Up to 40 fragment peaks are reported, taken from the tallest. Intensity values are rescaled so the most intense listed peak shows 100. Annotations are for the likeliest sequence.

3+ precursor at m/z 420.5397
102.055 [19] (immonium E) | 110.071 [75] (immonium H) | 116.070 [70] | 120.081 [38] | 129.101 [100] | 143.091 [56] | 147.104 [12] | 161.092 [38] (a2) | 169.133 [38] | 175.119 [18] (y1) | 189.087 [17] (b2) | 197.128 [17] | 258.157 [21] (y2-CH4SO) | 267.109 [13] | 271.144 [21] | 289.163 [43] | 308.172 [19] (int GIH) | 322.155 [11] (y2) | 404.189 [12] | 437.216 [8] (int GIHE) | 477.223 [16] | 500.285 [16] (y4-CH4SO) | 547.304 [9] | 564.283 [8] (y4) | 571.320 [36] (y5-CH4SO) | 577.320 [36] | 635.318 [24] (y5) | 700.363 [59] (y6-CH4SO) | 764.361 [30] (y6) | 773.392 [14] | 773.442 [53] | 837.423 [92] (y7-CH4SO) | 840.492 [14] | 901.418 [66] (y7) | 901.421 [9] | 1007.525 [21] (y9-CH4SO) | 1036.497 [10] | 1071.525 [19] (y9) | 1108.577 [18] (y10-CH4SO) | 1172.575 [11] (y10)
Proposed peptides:
1. STGIHEALEM(+15.99)R: almost certain
Modified residues: oxidation on M10
Formula: C51H86N16O19S
Calculated monoisotopic mass: 1258.5976 Da
Bond coverage: 8 of 10
Observed mass: 1258.597 Da

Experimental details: Digestion protease: trypsin.